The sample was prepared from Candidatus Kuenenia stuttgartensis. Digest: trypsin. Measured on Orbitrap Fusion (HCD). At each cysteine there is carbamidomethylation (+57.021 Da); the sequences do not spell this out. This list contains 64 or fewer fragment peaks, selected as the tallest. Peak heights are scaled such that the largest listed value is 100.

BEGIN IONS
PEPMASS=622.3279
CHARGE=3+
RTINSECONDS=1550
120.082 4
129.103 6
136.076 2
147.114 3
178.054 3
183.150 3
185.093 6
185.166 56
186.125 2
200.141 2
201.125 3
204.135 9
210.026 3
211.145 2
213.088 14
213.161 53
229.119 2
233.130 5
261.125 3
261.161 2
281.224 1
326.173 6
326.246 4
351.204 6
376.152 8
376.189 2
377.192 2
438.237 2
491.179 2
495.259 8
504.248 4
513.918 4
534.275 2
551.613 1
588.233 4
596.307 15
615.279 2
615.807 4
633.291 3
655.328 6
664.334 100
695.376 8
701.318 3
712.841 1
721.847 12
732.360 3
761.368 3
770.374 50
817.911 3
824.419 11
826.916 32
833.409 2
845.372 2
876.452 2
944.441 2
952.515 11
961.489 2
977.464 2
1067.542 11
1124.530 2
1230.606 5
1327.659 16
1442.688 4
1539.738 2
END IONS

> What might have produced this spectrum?
* IVLPDPYDKEVTGSFGK, 99%

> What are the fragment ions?
- 147.114: y1+
- 204.135: y2+
- 351.204: y3+
- 438.237: y4+
- 495.259: y5+
- 596.307: y6+
- 695.376: y7+
- 824.419: y8+
- 952.515: y9+
- 1067.542: y10+
- 534.275: y10++
- 1230.606: y11+
- 615.807: y11++
- 1327.659: y12+
- 664.334: y12++
- 1442.688: y13+
- 721.847: y13++
- 1539.738: y14+
- 770.374: y14++
- 513.918: y14+++
- 826.916: y15++
- 551.613: y15+++
- 876.452: y16++
- 213.161: b2+
- 326.246: b3+
- 129.103: y1-H2O+
- 186.125: y2-H2O+
- 655.328: y12-H2O++
- 712.841: y13-H2O++
- 761.368: y14-H2O++
- 817.911: y15-H2O++
- 185.166: a2+
- 183.150: internal LP-CO
- 185.093: internal PD-CO
- 201.125: internal VT
- 211.145: internal LP
- 213.088: internal PD
- 229.119: internal EV
- 233.130: internal PY-CO
- 261.125: internal PY
- 326.173: internal LPD
- 376.152: internal DPY
- 491.179: internal DPYD
- 504.248: internal PYDK
- 588.233: internal PDPYD
- 633.291: internal PYDKE
- 732.360: internal PYDKEV
- 120.082: imm(F)
- 136.076: imm(Y)